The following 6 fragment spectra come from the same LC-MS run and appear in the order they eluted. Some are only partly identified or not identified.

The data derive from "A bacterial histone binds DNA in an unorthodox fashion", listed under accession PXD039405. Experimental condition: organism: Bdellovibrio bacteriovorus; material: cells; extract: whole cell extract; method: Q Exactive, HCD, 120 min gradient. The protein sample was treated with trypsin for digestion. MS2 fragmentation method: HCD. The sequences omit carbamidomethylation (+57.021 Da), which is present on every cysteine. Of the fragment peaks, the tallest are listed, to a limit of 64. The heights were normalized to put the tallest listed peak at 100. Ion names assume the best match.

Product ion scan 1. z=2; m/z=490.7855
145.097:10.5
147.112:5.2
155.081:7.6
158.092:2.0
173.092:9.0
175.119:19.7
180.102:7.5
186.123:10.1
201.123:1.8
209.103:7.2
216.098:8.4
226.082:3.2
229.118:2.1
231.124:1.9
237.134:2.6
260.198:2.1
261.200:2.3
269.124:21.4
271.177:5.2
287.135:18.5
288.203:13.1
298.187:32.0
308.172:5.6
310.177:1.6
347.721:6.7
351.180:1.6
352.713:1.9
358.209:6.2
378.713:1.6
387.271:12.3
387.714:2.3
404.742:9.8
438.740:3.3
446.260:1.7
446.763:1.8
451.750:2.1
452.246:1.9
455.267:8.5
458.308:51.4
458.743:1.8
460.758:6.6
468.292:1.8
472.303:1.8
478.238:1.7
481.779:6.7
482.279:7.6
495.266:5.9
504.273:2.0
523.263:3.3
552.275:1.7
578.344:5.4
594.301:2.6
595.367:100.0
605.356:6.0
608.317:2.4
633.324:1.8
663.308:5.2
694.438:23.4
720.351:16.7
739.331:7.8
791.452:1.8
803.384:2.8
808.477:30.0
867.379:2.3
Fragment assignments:
a2	145.097
b2-18	155.081
y1-17	158.092
b2	173.092
y1	175.119
int(HA)	209.103
int(TN)	216.098
int(VH)	237.134
b3-18	269.124
y2-17	271.177
b3	287.135
y2	288.203
y5^2	298.187
int(VHA)	308.172
y6^2	347.721
int(NVH)	351.180
y3	387.271
y7^2	404.742
y8-18^2	446.260
y8-18^2 13C	446.763
y8^2	455.267
y4	458.308
prec-18^2	481.779
prec-18^2 13C	482.279
a5	495.266
b5	523.263
y5-17	578.344
b6	594.301
y5	595.367
y6	694.438
y7-17	791.452
y7	808.477
Ranking:
#1 ATNVHAVLR - 99%

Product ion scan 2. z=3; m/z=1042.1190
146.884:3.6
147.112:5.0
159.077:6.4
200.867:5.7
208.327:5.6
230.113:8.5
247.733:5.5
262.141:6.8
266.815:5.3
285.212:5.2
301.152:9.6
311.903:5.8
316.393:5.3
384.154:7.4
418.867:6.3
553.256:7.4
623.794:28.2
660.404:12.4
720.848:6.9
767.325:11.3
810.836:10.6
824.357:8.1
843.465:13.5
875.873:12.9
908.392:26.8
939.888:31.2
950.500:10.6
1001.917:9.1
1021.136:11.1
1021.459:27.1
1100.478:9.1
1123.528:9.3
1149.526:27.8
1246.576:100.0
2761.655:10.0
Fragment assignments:
y1	147.112
b2	159.077
b3	230.113
y2	262.141
b4	301.152
b12-18^2	553.256
y12^2	623.794
b8	767.325
b9	824.357
b17^2	875.873
b18^2	939.888
y11	1149.526
y12	1246.576
Ranking:
#1 SAAAVDDHGPTTPHM(ox)DMQPPTTAEASTEDK - 55%
#2 SAAAVDDHGPTTPHMDM(ox)QPPTTAEASTEDK - 35%
Too few site-determining ions to place the modification firmly.

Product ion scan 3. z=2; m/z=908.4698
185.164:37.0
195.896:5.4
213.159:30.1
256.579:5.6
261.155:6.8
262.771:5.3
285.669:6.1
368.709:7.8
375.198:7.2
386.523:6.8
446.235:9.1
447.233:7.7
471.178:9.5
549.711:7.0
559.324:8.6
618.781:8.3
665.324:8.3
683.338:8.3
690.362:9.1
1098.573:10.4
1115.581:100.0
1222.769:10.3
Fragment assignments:
a2	185.164
b2	213.159
y2	261.155
y3	375.198
y4	446.235
y5	559.324
b8-18	683.338
y6	690.362
y10	1115.581
Ranking:
#1 VLEGGSGTPTVQMLANNK - 90%

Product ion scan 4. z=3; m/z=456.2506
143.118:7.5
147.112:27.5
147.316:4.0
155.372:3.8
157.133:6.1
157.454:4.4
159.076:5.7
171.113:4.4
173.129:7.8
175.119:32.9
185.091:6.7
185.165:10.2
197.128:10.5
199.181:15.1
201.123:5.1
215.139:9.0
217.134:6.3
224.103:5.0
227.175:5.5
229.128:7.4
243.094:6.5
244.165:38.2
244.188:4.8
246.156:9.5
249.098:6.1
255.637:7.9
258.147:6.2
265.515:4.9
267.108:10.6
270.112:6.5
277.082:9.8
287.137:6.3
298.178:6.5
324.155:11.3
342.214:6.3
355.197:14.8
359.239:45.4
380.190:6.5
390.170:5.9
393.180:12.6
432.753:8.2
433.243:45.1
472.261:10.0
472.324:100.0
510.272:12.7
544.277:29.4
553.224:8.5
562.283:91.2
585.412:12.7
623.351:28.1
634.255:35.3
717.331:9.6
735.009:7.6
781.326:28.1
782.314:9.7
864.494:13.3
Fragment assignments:
y1	147.112
y2	244.165
y4^2	255.637
b2	277.082
y3-18	355.197
b3	390.170
y8^2	432.753
y4	510.272
y5	623.351
y8	864.494
Ranking:
#1 M(ox)EIIGALLHEPK - 99%

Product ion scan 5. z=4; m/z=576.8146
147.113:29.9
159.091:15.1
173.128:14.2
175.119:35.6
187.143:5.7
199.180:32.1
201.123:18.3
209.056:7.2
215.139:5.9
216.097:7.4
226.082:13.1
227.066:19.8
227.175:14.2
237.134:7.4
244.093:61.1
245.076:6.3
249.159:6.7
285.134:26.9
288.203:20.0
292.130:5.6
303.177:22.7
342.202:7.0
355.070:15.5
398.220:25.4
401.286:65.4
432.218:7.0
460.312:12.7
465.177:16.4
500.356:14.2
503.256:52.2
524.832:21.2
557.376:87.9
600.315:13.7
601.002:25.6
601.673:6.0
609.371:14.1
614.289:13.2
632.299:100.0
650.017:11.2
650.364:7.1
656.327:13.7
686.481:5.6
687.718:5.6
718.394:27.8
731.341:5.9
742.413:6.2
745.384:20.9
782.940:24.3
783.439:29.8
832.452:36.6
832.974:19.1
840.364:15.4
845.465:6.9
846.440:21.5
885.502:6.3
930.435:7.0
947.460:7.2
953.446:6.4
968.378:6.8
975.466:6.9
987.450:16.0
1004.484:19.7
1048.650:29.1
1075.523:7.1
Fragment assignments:
y1	147.113
y3^2	187.143
a2	216.097
b2-18	226.082
b2-17	227.066
b2	244.093
int(IFH)	398.220
y4	460.312
y9^2	524.832
y16^3	601.002
y6	686.481
y18^3	687.718
y14^2	782.940
y14^2 13C	783.439
y9	1048.650
Ranking:
#1 DQIFHVGSDEKPQHLLSLLK - 90%
Probable second peptide in the scan: GAYWDYETIEAEQR (3+), giving y1 175.119, b3 292.130, y2 303.177, y3 432.218, y4 503.256, y5 632.299, y6 745.384

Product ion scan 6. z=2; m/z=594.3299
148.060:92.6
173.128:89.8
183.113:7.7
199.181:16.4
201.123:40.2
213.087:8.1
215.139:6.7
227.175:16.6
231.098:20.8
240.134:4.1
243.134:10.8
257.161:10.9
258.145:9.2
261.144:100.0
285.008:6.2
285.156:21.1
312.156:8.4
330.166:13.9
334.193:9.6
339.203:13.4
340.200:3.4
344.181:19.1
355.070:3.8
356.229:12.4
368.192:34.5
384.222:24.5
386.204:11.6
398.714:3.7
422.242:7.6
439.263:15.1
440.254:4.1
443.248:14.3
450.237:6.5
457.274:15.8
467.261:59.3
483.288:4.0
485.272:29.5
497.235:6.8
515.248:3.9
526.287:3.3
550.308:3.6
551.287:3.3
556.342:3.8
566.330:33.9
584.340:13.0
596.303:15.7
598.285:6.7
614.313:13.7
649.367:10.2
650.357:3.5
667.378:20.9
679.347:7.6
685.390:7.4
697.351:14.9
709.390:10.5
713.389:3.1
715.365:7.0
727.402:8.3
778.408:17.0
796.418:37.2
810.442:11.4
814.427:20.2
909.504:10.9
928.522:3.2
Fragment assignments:
y1	148.060
a2	173.128
b2-18	183.113
int(IL-28)	199.181
b2	201.123
int(TE-18)	213.087
int(IL)	227.175
int(TE)	231.098
b3-18	240.134
y2-18	243.134
b3	258.145
y2	261.144
int(VGAG)	285.156
int(VTE-18)	312.156
int(VTE)	330.166
int(TEI)	344.181
b5-18	368.192
b5	386.204
int(VTEI)	443.248
a6	457.274
b6-18	467.261
b6	485.272
a7	556.342
b7-18	566.330
b7	584.340
b8-18	667.378
b8	685.390
b9-18	796.418
b9	814.427
b10-18	909.504
Ranking:
#1 TVGAGVVTEILE - 99%